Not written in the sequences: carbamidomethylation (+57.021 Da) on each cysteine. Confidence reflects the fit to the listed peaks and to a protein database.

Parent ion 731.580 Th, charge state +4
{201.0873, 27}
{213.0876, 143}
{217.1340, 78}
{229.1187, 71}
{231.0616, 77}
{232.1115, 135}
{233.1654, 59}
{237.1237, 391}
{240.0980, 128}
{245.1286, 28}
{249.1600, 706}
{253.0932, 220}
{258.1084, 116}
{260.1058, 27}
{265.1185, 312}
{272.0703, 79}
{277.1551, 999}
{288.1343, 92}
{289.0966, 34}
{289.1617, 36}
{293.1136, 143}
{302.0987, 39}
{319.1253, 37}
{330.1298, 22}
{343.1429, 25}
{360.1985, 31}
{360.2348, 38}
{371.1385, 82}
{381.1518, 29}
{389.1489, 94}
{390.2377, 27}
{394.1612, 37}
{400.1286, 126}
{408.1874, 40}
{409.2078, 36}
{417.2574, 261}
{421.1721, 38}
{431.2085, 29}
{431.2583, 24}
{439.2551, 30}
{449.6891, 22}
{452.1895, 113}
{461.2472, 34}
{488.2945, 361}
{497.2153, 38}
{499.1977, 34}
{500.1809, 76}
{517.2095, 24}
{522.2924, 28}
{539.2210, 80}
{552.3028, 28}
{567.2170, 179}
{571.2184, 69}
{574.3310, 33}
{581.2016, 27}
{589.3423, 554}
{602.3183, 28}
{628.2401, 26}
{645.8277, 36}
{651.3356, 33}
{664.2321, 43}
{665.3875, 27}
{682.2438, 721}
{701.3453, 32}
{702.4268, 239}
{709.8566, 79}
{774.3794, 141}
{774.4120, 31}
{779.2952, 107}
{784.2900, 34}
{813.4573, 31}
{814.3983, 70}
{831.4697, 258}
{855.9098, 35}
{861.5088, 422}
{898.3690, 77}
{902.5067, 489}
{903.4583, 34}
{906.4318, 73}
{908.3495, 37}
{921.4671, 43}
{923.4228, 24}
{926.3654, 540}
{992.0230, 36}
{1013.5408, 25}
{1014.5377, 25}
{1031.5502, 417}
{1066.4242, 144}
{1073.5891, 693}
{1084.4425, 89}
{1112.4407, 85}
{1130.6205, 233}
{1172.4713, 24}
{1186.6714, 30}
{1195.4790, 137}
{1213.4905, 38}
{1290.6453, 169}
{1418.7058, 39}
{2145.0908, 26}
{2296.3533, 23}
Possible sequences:
  DDAQHDPFWTYEQCVEAELTAGGRK (prob. 99%)
Mods: only the fixed ones
Formula: C126H183N35O44S
Calculated monoisotopic mass: 2922.2879 Da
Share of listed intensity explained: 66%
Bonds covered: 20 of 24
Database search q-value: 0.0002
Precursor neutral mass: 2922.291 Da
Order not fixed by the main ion series: Q4-H5, G23-K25
Peak assignments: b6 = 682.2438; y6 = 589.3423; b8 = 926.3654; y9 = 902.5067; y10 = 1031.5502; internal TY-CO = 237.1237; y5 = 488.2945; internal TY = 265.1185; y4 = 417.2574; y8 = 831.4697; y7 = 702.4268; y11 = 1130.6205; internal HD = 253.0932; b5 = 567.2170; y12 = 1290.6453; internal YE = 293.1136; internal DP = 213.0876; y14²⁺ = 774.3794; b10-H2O = 1195.4790; internal CV-CO = 232.1115; internal EQ-H2O = 240.0980; internal EQ = 258.1084; internal DAQH = 452.1895; b7 = 779.2952; internal CVE = 389.1489; internal WT = 288.1343; a9 = 1084.4425; b9 = 1112.4407; internal CVE-H2O = 371.1385; a5 = 539.2210; y13²⁺ = 709.8566; internal PF-CO = 217.1340; b2 = 231.0616; a8 = 898.3690; y16²⁺ = 906.4318; internal VE = 229.1187; b6-H2O = 664.2321; b3 = 302.0987; y13 = 1418.7058; internal YEQ = 421.1721; y3 = 360.2348; b10 = 1213.4905; internal HDPF = 497.2153; internal TYE = 394.1612; b8-H2O = 908.3495; y12²⁺ = 645.8277; y15²⁺ = 855.9098; internal QC = 289.0966; y13-NH3²⁺ = 701.3453; y8-H2O = 813.4573; internal QHD = 381.1518; internal PFW = 431.2085; internal PF = 245.1286; internal YEQC = 581.2016; internal EA = 201.0873; internal CV = 260.1058; y10-H2O iso1 = 1014.5377; y10-H2O = 1013.5408; internal EQCV = 517.2095; internal EAE = 330.1298

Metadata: Proteolysis was carried out with trypsin. For these measurements the instrument was Q Exactive.